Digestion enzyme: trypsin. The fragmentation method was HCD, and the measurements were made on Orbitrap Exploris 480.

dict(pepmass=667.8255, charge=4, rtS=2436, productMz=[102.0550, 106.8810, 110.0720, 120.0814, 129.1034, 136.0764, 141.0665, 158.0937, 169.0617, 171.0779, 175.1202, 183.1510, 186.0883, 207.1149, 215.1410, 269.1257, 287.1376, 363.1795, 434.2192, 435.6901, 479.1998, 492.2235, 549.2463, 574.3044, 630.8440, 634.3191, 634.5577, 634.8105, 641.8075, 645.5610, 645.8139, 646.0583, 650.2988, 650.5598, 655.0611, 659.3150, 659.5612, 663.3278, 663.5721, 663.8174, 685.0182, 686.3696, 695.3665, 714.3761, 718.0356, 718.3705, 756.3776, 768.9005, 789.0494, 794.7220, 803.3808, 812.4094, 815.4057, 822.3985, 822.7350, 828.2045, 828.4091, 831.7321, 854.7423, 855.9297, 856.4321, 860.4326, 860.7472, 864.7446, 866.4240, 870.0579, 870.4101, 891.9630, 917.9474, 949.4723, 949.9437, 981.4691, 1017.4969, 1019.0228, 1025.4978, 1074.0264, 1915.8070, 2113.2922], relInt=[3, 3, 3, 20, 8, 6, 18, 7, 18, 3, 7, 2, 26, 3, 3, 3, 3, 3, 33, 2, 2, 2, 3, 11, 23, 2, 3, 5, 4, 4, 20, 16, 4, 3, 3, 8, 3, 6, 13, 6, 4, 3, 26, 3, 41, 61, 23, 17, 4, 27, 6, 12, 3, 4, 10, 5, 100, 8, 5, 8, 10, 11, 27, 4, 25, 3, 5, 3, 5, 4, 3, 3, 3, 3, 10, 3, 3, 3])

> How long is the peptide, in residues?
Length: 24 residues.

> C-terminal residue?
Arginine (R).

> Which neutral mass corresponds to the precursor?
Take the m/z, subtract 1.00728, multiply what remains by 4, and you get 2667.273 Da.

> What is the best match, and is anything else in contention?
- ANTDDVRDASSFELIRDLTDAGMR	99%

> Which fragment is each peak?
102.0550 [imm E]; 120.0814 [imm F]; 158.0937 [a2]; 169.0617 [b2-NH3]; 175.1202 [y1]; 186.0883 [b2]; 215.1410 [LT internal]; 269.1257 [b3-H2O]; 287.1376 [b3]; 363.1795 [y3]; 434.2192 [y4]; 435.6901 [b8-NH3 2+]; 549.2463 [y5]; 574.3044 [y10 2+]; 630.8440 [y11 2+]; 650.2988 [y6]; 663.3278 [prec-H2O 4+]; 663.5721 [prec-NH3 4+]; 663.8174 [prec-NH3 4+ M+1]; 685.0182 [y18 3+]; 686.3696 [y12-H2O 2+]; 695.3665 [y12 2+]; 718.0356 [y19 3+]; 718.3705 [y19 3+ M+1]; 756.3776 [y20 3+]; 768.9005 [y13 2+]; 794.7220 [y21 3+]; 812.4094 [y14 2+]; 828.4091 [y22 3+]; 855.9297 [y15 2+]; 856.4321 [y15 2+ M+1]; 866.4240 [y23 3+]; 1017.4969 [y9-NH3]

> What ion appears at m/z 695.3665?
At m/z 695.3665: y12 2+, corresponding to the last 12 residues (ELIRDLTDAGMR), charge 2+.

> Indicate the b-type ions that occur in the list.
b2 and b3.

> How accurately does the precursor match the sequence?
Against the calculated m/z of 667.8212, the error is +6.4 ppm.